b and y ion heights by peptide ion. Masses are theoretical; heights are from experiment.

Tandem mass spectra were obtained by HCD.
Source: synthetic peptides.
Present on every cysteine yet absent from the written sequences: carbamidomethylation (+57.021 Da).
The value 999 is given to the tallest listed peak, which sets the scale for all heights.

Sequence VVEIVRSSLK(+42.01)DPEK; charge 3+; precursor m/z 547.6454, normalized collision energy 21
721.896 [999] y12 2+
771.425 [130] y6
199.144 [120] b2
657.375 [110] y11 2+
600.833 [50] y10 2+
328.187 [20] b3
373.208 [20] y3
551.299 [10] y9 2+

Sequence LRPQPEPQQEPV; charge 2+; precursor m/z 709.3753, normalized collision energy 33
215.139 [999] y2
1203.612 [699] b10
721.399 [450] b6
946.510 [220] b8
495.304 [160] b4
1074.569 [160] b9
270.192 [140] b2
537.788 [80] b9 2+
697.352 [50] y6
118.086 [40] y1
473.759 [40] b8 2+
602.309 [40] b10 2+
1148.558 [30] y10
344.182 [20] y3
361.203 [20] b6 2+
409.730 [20] b7 2+
592.357 [20] b5
818.452 [20] b7
923.447 [20] y8

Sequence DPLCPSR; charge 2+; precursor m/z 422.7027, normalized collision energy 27
519.234 [999] y4
359.204 [789] y3
632.318 [569] y5
365.189 [440] y6 2+
213.087 [260] b2
326.171 [190] b3
486.202 [80] b4
175.119 [60] y1
260.121 [30] y4 2+
262.151 [30] y2
316.663 [20] y5 2+
729.371 [20] y6

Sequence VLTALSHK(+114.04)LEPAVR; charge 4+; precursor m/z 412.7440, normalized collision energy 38
442.277 [999] y4
684.404 [340] y6
175.119 [300] y1
345.224 [250] y3
926.542 [240] y7
571.320 [170] y5
532.304 [140] y8 2+
221.642 [120] y4 2+
274.187 [120] y2
213.160 [100] b2
575.820 [80] y9 2+
355.205 [60] y8 3+
632.362 [40] y10 2+
1063.601 [40] y8
1150.633 [40] y9
667.881 [30] y11 2+
603.846 [20] b10 2+
718.404 [20] y12 2+

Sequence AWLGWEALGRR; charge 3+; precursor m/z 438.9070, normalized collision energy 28
529.299 [999] y9 2+
472.757 [450] y8 2+
258.124 [190] b2
622.338 [70] y10 2+
444.246 [40] y7 2+
175.119 [20] y1
286.685 [20] y5 2+
351.206 [10] y6 2+
371.208 [10] b3

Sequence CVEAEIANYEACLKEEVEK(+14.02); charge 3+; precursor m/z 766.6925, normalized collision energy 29
1019.986 [999] y17 2+
955.464 [529] y16 2+
798.882 [450] y13 2+
260.106 [430] b2
855.424 [390] y14 2+
919.946 [350] y15 2+
389.149 [240] b3
763.364 [180] y12 2+
1119.571 [130] y9
1248.614 [120] y10
460.186 [90] b4
706.342 [80] y11 2+
589.229 [70] b5
775.420 [70] y6
1048.534 [70] y8
1596.757 [70] y13
1525.720 [60] y12
560.289 [50] y9 2+
647.325 [50] y5
1069.520 [50] y18 2+
1411.677 [50] y11
389.239 [30] y3
888.504 [30] y7
161.128 [20] y1
518.282 [20] y4
524.771 [20] y8 2+
624.811 [20] y10 2+
702.313 [20] b6

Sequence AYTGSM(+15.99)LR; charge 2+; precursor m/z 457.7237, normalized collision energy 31
680.340 [999] y6
579.292 [478] y5
235.108 [282] b2
522.270 [119] y4
175.119 [76] y1
340.673 [54] y6 2+
288.203 [43] y2
336.155 [43] b3
435.238 [33] y3
843.403 [33] y7
290.150 [22] y5 2+

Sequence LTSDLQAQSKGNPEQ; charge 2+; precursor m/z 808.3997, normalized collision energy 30
373.172 [999] y3
958.459 [669] y9
417.198 [470] b4
759.363 [400] y7
1243.628 [400] b12
147.076 [380] y1
887.422 [290] y8
215.139 [280] b2
1086.517 [280] y10
530.282 [190] b5
658.341 [120] b6
672.331 [120] y6
1199.601 [110] y11
1401.661 [110] y13
729.378 [100] b7
444.215 [80] y8 2+
276.119 [70] y2
622.318 [70] b12 2+
1129.585 [70] b11
544.236 [60] y5
487.215 [50] y4
857.436 [50] b8
1314.628 [50] y12
1469.723 [40] b14
735.365 [30] b14 2+

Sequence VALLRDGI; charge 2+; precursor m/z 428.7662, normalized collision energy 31
686.420 [999] y6
757.457 [799] y7
573.336 [539] y5
171.113 [270] b2
460.251 [170] y4
284.197 [30] b3
343.713 [30] y6 2+
132.102 [20] y1
668.409 [20] b6
725.430 [20] b7
553.382 [10] b5

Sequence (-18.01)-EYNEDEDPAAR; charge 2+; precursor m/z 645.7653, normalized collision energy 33
414.246 [999] y4
773.342 [250] y7
389.146 [200] b3
529.273 [140] y5
658.315 [140] y6
275.103 [110] b2
175.119 [100] y1
246.156 [70] y2
902.385 [70] y8
518.188 [40] b4
317.193 [30] y3

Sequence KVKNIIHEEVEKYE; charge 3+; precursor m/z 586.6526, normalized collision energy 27
311.124 [999] y2
417.271 [940] b7 2+
765.894 [881] y12 2+
531.741 [823] y8 2+
724.417 [823] b12 2+
660.370 [764] b11 2+
815.428 [705] y13 2+
148.060 [411] y1
481.793 [411] b8 2+
546.314 [411] b9 2+
595.848 [353] b10 2+
925.415 [353] y7
696.477 [294] b6
701.846 [294] y11 2+
228.171 [235] b2
439.219 [235] y3
568.261 [235] y4
796.372 [235] y6
805.949 [235] b13 2+
1062.474 [235] y8
583.393 [176] b5
667.330 [176] y5
588.283 [118] y9 2+
833.536 [118] b7
348.742 [59] b6 2+
1319.732 [59] b11

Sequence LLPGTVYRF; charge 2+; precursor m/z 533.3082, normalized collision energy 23
420.224 [999] y7 2+
839.441 [210] y7
227.175 [70] b2
742.388 [20] y6
476.766 [10] y8 2+

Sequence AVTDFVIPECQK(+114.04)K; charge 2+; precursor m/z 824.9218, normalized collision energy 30
903.435 [999] y6
1016.519 [320] y7
534.256 [190] b5
633.324 [140] b6
1115.588 [110] y8
171.113 [90] b2
387.187 [80] b4
677.340 [70] y4
389.251 [40] y2
746.408 [30] b7
806.383 [30] y5
1262.656 [30] y9
272.160 [20] b3
452.221 [20] y6 2+
508.763 [20] y7 2+
1377.683 [20] y10
147.113 [10] y1
789.403 [10] y12 2+
1478.731 [10] y11